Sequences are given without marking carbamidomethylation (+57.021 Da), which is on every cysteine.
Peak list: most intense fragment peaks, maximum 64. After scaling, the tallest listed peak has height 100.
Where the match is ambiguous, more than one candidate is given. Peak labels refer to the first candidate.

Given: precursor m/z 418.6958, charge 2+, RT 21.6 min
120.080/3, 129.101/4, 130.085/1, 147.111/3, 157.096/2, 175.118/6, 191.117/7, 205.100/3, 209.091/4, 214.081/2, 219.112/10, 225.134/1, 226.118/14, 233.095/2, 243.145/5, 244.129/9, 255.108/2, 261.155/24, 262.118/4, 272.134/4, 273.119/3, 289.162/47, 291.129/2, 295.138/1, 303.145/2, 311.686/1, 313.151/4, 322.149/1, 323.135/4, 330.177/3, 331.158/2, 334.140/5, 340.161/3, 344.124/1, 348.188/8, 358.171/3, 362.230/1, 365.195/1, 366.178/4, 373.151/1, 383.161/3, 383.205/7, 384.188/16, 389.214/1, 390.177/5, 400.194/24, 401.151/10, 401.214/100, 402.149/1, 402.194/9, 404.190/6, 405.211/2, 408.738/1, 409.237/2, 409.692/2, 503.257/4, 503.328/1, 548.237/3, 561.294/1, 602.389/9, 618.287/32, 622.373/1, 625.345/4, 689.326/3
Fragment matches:
y(1): 175.118
y(2): 289.162
y(3): 404.190
y(4): 503.257
y(5): 618.287
y(6): 689.326
b(2): 219.112
b(3): 334.140
b(5): 548.237
y(2)-17: 272.134
a(2): 191.117
prec-18^2: 409.692
F immonium: 120.080
Match: FADVDNR, probability 99%
Mods: none; Elemental formula: C35H53N11O13; Theoretical neutral mass: 835.3824 Da; Precursor mass error: -6.4 ppm; Bonds covered: 6 of 6; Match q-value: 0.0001; Source protein: Nicotinate-nucleotide adenylyltransferase (Fjoh_2441, A5FH54); Location: 215-221; Species: Flavobacterium johnsoniae; Measured neutral mass: 835.377 Da

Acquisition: Sample species: Flavobacterium johnsoniae UW101. Cleaved with trypsin. Measurements were performed with Orbitrap Fusion Lumos as the instrument.